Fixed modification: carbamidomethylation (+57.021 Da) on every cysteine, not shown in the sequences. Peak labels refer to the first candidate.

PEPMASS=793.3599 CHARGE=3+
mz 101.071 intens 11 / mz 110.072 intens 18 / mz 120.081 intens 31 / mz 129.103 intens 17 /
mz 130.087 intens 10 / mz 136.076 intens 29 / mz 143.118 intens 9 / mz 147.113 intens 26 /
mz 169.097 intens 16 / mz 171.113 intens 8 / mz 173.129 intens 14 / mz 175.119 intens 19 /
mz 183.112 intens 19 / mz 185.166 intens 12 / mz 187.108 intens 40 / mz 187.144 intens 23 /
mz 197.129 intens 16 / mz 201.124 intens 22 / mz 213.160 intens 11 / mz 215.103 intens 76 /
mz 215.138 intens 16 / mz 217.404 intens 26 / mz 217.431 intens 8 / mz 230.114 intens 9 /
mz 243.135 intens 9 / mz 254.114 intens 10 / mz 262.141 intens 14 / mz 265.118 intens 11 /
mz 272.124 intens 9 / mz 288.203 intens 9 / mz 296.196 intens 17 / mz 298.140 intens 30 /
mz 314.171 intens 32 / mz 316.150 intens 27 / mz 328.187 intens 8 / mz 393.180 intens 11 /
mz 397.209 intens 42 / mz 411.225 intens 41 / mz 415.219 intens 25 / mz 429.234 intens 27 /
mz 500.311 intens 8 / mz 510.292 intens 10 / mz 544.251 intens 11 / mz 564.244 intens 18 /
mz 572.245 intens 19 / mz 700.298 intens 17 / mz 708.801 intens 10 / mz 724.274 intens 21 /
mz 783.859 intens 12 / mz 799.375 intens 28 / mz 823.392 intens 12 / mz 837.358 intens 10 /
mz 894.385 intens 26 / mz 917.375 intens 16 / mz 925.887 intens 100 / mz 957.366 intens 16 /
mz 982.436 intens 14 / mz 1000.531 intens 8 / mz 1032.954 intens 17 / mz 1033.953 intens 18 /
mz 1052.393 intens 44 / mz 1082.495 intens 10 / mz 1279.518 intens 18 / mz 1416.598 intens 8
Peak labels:
  147.113 y_1
  1052.393 y_9
  1279.518 y_12
  1416.598 y_13
  708.801 y_13²⁺
  925.887 y_17²⁺
  982.436 y_18²⁺
  1032.954 y_19²⁺
  1082.495 y_20²⁺
  215.103 b_2
  314.171 b_3
  415.219 b_4
  129.103 y_1-H2O
  130.087 y_1-NH3
  917.375 y_17-NH3²⁺
  397.209 b_4-H2O
  510.292 b_5-H2O
  187.108 a_2
  143.118 internal AV-CO
  171.113 internal AV
  173.129 internal VT-CO
  183.112 internal VT-H2O
  187.144 internal TL-CO
  197.129 internal TL-H2O
  201.124 internal VT
  215.138 internal TL
  254.114 internal PSS-H2O
  272.124 internal PSS
  298.140 internal DVT-H2O
  316.150 internal DVT
  429.234 internal DVTL
  572.245 internal PSSYH
  110.072 imm H
  136.076 imm Y
Peptide: VDVTLPSSYHGAVCGLCGNM(+15.99)D(-18.01)K
Match probability: 0.25
Runners-up: none found
Observed mass: 2377.058 Da

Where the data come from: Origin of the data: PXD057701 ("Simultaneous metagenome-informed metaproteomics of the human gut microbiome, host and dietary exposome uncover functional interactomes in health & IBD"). Species listed for the study: Homo sapiens and Mus musculus. The peptides come from proteins digested with trypsin. These are HCD spectra.